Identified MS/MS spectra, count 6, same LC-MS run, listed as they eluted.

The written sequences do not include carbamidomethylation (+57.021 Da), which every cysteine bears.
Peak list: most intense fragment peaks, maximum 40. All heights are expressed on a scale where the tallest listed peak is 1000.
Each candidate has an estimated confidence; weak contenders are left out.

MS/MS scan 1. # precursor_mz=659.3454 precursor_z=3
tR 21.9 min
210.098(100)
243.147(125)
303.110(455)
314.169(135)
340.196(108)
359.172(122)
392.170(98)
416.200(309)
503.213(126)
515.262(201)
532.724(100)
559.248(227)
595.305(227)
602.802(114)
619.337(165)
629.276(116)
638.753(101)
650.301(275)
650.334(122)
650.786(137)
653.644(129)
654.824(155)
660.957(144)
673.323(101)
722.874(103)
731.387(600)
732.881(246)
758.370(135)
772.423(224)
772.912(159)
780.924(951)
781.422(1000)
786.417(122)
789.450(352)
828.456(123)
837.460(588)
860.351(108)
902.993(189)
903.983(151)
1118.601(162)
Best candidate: GNMLVTNKPTMGITADGKK - fairly confident, 90%
Molecular formula: C83H146N24O27S2
Calculated monoisotopic mass: 1975.0231 Da
Peak annotations:
b3	303.11
internal NKP	340.20
internal NML	359.17
b4	416.20
b5	515.26
y6	619.34
y14-NH3^2	722.87
y14^2	731.39
y8-NH3	772.42
y15^2	780.92
y15^2 13C	781.42
y8	789.45
y16-H2O^2	828.46
y16^2	837.46
y17^2	902.99
y11	1118.60

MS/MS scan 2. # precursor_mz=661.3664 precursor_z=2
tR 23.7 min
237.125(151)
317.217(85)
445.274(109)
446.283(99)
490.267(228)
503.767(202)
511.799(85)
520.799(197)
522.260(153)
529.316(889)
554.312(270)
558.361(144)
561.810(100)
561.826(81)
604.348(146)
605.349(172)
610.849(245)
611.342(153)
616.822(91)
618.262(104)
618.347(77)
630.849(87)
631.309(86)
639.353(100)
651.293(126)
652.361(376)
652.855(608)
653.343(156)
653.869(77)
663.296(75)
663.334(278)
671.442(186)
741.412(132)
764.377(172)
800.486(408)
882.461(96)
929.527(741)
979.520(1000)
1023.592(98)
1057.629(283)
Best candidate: TYKEEILQVAK - fairly confident, 90%
Molecular formula: C60H100N14O19
Calculated monoisotopic mass: 1320.7289 Da
Peak annotations:
a2	237.13
y3	317.22
y4	445.27
y9-NH3^2	520.80
b4	522.26
y9^2	529.32
y5	558.36
y10^2	610.85
b5	651.29
prec-H2O^2	652.36
prec-NH3^2	652.86
y6	671.44
b6	764.38
y7	800.49
y8	929.53
y9	1057.63

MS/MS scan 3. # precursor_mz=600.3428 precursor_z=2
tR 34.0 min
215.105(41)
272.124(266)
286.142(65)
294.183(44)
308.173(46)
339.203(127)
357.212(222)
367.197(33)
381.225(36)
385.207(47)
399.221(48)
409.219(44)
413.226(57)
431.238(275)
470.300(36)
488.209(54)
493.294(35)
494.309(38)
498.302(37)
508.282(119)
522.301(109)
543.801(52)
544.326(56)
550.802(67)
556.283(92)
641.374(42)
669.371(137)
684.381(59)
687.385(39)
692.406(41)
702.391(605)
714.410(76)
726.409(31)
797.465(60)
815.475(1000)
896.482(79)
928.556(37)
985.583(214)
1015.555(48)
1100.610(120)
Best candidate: VDGILTGIHFK - confident, 99%
Molecular formula: C56H90N14O15
Calculated monoisotopic mass: 1198.6710 Da
Peak annotations:
b2	215.11
b3	272.12
y2	294.18
internal GIH	308.17
a4	357.21
b4-H2O	367.20
b4	385.21
internal DGIL	399.22
internal TGIH	409.22
y3-H2O	413.23
y3	431.24
y9^2	493.29
y4	544.33
y10^2	550.80
y6-H2O	684.38
y6	702.39
y7-H2O	797.47
y7	815.48
y8	928.56
y9	985.58
y10	1100.61

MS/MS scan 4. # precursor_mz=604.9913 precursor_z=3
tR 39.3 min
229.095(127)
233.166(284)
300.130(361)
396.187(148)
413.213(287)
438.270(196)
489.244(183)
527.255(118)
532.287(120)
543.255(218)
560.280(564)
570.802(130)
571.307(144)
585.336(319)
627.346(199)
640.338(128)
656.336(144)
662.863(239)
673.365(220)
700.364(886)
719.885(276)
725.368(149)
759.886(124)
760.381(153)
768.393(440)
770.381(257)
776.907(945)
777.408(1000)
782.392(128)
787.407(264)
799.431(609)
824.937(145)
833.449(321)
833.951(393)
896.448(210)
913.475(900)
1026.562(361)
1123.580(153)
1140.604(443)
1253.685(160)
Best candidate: FLNNALNLNVDFYKK - confident, 99%
Molecular formula: C85H129N21O23
Calculated monoisotopic mass: 1811.9570 Da
Peak annotations:
a2	233.17
internal NNA	300.13
internal LNNA	413.21
y3	438.27
b4	489.24
a5	532.29
b5-NH3	543.26
b5	560.28
y9^2	570.80
y9^2 13C	571.31
y4	585.34
y10^2	627.35
b6-NH3	656.34
y11^2	662.86
b6	673.37
y5	700.36
y12^2	719.89
y13-NH3^2	768.39
b7-NH3	770.38
y13^2	776.91
y13^2 13C	777.41
b7	787.41
y6	799.43
y14^2	833.45
y14^2 13C	833.95
y7-NH3	896.45
y7	913.48
y8	1026.56
y9-NH3	1123.58
y9	1140.60
y10	1253.69

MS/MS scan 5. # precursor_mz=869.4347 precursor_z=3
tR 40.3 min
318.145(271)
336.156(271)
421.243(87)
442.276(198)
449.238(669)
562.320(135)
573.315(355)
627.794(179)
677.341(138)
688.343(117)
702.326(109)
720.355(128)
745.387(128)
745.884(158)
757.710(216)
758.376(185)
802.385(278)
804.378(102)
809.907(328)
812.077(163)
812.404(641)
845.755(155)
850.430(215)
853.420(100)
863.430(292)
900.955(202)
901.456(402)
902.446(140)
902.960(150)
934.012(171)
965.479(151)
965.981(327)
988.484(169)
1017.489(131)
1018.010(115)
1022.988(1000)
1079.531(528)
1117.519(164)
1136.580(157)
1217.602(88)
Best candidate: ATYLIDETGKIFHESVNDMPLGR - confident, 99%
Molecular formula: C115H180N30O37S
Calculated monoisotopic mass: 2605.2846 Da
Peak annotations:
b3-H2O	318.15
b3	336.16
a4	421.24
y4	442.28
b4	449.24
b5	562.32
y5	573.32
y11^2	627.79
y6	688.34
b13^2	745.39
b13^2 13C	745.88
y7	802.39
b14^2	809.91
y21^3	812.08
y22^3	845.76
y15^2	850.43
b15^2	853.42
prec-H2O^3	863.43
y16^2	900.96
y8	901.46
b16^2	902.96
y17^2	965.48
y17^2 13C	965.98
y9	988.48
b18^2	1017.49
y18^2	1022.99
y19^2	1079.53
y10	1117.52
y21^2	1217.60

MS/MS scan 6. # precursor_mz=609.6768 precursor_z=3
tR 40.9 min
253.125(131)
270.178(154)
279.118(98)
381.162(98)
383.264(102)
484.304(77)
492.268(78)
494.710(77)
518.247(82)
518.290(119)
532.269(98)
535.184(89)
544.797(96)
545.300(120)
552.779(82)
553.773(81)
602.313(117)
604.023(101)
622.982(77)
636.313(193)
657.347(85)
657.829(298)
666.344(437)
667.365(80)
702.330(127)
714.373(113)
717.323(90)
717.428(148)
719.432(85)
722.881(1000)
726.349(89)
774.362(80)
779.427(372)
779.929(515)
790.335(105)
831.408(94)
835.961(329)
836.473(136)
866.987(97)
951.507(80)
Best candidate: GVLIIQDLEEAKTELR - confident, 99%
Molecular formula: C80H139N21O27
Calculated monoisotopic mass: 1826.0149 Da
Peak annotations:
b3	270.18
b4	383.26
y4	518.29
y9^2	544.80
y9^2 13C	545.30
y10^2	602.31
y11-H2O^2	657.35
y11-NH3^2	657.83
y11^2	666.34
y12-NH3^2	714.37
y6	717.43
y12^2	722.88
y13^2	779.43
y13^2 13C	779.93
y14^2	835.96

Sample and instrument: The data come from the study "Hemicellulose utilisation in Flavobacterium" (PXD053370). Sample source (organism): Flavobacterium sp. F52. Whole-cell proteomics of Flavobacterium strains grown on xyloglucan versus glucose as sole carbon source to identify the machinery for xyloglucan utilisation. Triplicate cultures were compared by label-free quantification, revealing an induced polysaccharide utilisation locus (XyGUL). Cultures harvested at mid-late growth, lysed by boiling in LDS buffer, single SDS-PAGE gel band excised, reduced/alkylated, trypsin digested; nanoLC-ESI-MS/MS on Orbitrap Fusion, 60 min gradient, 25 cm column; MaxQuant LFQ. Conditions of this sample: strain: DSM2064 (UW101); material: whole cells; medium: minimal A medium with xyloglucan. For digestion, trypsin was used. Run on Orbitrap Fusion.